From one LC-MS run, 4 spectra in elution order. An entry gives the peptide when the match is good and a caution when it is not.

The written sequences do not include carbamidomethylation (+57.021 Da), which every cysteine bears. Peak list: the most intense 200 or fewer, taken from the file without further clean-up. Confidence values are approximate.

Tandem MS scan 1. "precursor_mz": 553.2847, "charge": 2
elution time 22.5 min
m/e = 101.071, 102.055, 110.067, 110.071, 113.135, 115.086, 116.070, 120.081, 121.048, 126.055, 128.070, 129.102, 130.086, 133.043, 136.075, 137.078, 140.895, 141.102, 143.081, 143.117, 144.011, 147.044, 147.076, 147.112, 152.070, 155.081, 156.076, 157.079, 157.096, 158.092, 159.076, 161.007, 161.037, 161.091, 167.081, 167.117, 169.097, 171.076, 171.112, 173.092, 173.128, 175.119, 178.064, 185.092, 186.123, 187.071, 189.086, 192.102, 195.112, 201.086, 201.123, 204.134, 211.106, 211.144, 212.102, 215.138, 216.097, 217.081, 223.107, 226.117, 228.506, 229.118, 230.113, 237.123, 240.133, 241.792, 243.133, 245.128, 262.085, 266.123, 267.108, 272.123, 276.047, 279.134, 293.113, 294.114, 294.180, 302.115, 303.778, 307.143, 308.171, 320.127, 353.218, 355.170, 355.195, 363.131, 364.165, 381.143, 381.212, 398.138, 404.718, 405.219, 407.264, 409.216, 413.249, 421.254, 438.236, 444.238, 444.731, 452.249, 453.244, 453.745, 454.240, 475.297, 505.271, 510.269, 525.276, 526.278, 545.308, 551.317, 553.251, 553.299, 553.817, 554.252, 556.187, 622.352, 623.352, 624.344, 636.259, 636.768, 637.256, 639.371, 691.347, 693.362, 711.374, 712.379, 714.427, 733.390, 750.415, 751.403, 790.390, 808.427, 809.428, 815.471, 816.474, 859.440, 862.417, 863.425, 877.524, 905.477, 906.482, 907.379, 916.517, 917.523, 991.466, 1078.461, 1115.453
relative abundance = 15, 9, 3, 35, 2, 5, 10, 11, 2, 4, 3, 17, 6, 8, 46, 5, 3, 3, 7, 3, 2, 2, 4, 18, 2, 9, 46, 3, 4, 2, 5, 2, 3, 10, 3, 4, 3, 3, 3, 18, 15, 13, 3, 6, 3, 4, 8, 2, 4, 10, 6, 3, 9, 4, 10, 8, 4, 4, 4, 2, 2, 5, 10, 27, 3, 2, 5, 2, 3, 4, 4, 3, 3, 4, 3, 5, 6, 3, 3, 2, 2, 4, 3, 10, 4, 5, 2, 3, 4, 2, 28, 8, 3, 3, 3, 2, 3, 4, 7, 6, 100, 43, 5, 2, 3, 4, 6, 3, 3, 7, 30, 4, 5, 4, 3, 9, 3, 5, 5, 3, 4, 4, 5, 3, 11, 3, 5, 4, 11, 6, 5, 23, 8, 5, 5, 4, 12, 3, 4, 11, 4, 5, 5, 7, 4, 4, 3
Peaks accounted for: y1 +H 156.076; y3 +AQ 355.170; y4 +V 454.240; y5 +A 525.276; y6 +V 624.344; y7 +S 711.374; y8 +P 808.427; y8++ 404.718; y9 +P 905.477; y9++ 453.244; b2 +AE 201.086; b8 751.403; y2-H2O 266.123; y2-NH3 267.108; y7-H2O 693.362; y9-H2O++ 444.238; y9-NH3++ 444.731; b8-H2O 733.390; a2 173.092; internal PSVA 355.195; internal PPSV 381.212; internal PPSVA 452.249; internal PPSVAV 551.317; Imm-Q 101.071; Imm-E 102.055; Imm-H 110.071; y1 13C 157.079; y8++ 13C 405.219; y9++ 13C 453.745; y5 13C 526.278; y7 13C 712.379; y8 13C 809.428; y9 13C 906.482
Possible identities:
1. AEPPSVAVAQH | 0.99
PTMs: none; Theoretical neutral mass: 1104.5564 Da; Precursor error: -1.4 ppm; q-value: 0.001; From protein: Na(+)/H(+) exchange regulatory cofactor NHE-RF1-like (LOC116300885, A0A6P8IG82); Peptide ends: one end was not made by the enzyme

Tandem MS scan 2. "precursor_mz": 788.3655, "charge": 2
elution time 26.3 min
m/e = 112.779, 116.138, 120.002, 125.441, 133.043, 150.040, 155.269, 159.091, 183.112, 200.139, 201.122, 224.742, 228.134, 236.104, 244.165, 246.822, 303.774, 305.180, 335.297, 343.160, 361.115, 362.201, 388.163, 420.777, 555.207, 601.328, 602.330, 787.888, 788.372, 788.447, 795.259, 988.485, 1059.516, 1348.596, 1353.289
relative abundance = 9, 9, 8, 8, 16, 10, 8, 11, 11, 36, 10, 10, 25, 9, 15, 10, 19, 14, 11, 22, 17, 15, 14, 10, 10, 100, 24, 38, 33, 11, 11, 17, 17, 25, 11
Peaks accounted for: y3 +TGK 305.180; y6 +PAQ 601.328; y9 +NCI 988.485; y10 +A 1059.516; y12 +CE 1348.596; b2 +NI 228.134; b3 +C 388.163; a2 200.139; internal CEA 361.115; Imm-C(cam) 133.043; y6 13C 602.330
Possible identities:
1. NICEANCIPAQTGK | 0.90
PTMs: only the fixed ones; Theoretical neutral mass: 1574.7181 Da; Precursor error: -1.1 ppm; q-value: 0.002; From protein: Mucin-5AC-like (LOC116293413, A0A6P8HLS4); Peptide ends: one end was not made by the enzyme

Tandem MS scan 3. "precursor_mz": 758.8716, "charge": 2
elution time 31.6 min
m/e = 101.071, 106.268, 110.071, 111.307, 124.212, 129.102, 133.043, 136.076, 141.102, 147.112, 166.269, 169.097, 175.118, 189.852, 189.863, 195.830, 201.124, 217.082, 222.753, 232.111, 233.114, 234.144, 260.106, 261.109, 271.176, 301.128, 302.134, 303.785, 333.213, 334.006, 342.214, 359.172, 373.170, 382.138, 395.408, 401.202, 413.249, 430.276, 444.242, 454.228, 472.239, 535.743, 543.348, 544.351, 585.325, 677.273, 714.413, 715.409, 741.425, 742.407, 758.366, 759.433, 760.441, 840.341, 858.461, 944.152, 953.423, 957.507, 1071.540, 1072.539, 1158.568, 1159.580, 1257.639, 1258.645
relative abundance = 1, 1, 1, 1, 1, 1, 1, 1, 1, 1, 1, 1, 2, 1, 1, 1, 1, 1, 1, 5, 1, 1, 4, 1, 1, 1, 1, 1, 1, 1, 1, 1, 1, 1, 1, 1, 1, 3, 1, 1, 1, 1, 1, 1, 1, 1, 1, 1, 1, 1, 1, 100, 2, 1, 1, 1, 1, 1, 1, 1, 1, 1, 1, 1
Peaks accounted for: y1 +K 147.112; y2 +S 234.144; y3 +V 333.213; y5 +PL 543.348; y7 +GN 714.413; y10 +NN(deam)Q 1071.540; y11 +S 1158.568; y12 +V 1257.639; b2 +CV 260.106; b3 +V 359.172; y1-H2O 129.102; a1 133.043; a2 232.111; Imm-Q 101.071; a2 13C 233.114; b2 13C 261.109; y5 13C 544.351; y10 13C 1072.539; y11 13C 1159.580; y12 13C 1258.645
Possible identities:
1. CVVSNN(deam)QGNPLVSK | 0.50
2. CVVSNNQ(deam)GNPLVSK | 0.30
3. CVVSN(deam)NQGNPLVSK | 0.10
4. CVVSNNQGN(deam)PLVSK | 0.10
From protein: Fibronectin type III domain-containing protein-like (LOC116286544, A0A6P8GZP3)

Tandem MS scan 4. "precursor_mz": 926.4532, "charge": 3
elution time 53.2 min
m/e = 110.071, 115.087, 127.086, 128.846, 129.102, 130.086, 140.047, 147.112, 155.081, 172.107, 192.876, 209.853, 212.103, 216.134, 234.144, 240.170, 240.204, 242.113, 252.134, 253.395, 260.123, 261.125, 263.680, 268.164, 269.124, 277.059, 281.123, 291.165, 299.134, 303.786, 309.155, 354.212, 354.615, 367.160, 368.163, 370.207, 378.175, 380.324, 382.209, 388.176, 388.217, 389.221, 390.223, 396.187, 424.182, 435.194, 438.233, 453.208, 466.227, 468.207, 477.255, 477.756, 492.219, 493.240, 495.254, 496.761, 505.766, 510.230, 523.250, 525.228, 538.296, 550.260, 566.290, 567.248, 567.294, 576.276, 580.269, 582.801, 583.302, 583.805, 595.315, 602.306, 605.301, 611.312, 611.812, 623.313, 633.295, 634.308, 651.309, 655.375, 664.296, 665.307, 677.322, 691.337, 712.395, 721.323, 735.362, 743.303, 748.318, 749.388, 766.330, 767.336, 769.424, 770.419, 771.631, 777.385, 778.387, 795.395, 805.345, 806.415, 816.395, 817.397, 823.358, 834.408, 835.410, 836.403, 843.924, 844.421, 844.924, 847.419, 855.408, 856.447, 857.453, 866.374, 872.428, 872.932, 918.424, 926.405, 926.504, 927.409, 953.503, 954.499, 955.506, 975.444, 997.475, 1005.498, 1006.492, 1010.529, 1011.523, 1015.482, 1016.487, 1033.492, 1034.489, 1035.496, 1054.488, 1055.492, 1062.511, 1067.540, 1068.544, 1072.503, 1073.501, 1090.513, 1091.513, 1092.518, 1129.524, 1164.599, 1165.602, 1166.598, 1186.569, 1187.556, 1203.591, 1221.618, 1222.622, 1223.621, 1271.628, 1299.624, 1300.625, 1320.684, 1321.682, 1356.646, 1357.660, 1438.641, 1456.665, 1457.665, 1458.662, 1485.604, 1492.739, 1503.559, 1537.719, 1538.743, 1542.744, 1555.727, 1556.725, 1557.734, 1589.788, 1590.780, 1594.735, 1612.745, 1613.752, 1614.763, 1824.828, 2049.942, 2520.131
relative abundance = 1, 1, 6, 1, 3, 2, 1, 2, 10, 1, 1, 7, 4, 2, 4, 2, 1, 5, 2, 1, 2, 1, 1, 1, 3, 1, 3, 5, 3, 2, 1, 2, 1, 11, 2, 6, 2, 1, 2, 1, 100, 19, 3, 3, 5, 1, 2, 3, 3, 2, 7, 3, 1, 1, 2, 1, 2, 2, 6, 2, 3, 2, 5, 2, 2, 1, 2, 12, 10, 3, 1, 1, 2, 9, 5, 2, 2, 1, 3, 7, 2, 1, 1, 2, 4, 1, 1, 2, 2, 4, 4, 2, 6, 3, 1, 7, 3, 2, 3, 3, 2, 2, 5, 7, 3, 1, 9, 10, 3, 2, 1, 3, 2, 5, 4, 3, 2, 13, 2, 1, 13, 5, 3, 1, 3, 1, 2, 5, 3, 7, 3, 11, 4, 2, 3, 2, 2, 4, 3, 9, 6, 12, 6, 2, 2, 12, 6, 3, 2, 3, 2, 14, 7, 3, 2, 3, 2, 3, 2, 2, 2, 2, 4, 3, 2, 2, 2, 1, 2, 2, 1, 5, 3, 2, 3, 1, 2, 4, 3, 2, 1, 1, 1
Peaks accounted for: y1 +K 147.112; y2 +S 234.144; y3 +G 291.165; y4 +P 388.217; y7 +PGL 655.375; y8 +G 712.395; y9 +G 769.424; y10 +S 856.447; y11 +P 953.503; y11++ 477.255; y12 +G 1010.529; y12++ 505.766; y13 +G 1067.540; y14 +P 1164.599; y14++ 582.801; y15 +G 1221.618; y15++ 611.312; y16 +V 1320.684; y18 +GD 1492.739; y19 +P 1589.788; y19++ 795.395; y20++ +P 843.924; y21++ +G 872.428; b2 +GP 155.081; b3 +S 242.113; b4 +G 299.134; b5 +P 396.187; y1-H2O 129.102; y1-NH3 130.086; y2-H2O 216.134; y4-H2O 370.207; y12-H2O++ 496.761; y15-H2O++ 602.306; b4-H2O 281.123; b5-H2O 378.175; a2 127.086; internal GPG 212.103; internal GPP 252.134; internal GPL 268.164; internal NGP 269.124; internal GPPG 309.155; internal PPGD 367.160; internal NGPL 382.209; internal PGGPSG 453.208; internal PPGDV 466.227; internal PPGDVG 523.250; internal PPGD 13C 368.163; y4 13C 389.221; y4 13C2 390.223; y11++ 13C 477.756; y14++ 13C 583.302; y14++ 13C2 583.805; y15++ 13C 611.812; y20++ 13C 844.421; y20++ 13C2 844.924; y10 13C 857.453; y21++ 13C 872.932; y11 13C 954.499; y11 13C2 955.506; y13 13C 1068.544; y14 13C 1165.602; y14 13C2 1166.598; y15 13C 1222.622; y15 13C2 1223.621; y16 13C 1321.682; y19 13C 1590.780
Possible identities:
1. GPSGPP(ox)GSNGPLGPPGDVGPGGPSGGPGLPGSK | 0.30
2. GPSGPPGSNGP(ox)LGPPGDVGPGGPSGGPGLPGSK | 0.20
3. GPSGPPGSNGP(ox)LGPPGDVGPGGPSGGPGIPGSK | 0.20
4. something else | 0.30

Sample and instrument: Sample species: Actinia fragacea. Experimental condition: extract: SDT buffer protein extract, trypsin digest. Cleavage enzyme: trypsin. Mass spectrometer: Q Exactive HF. Fragmentation method: HCD.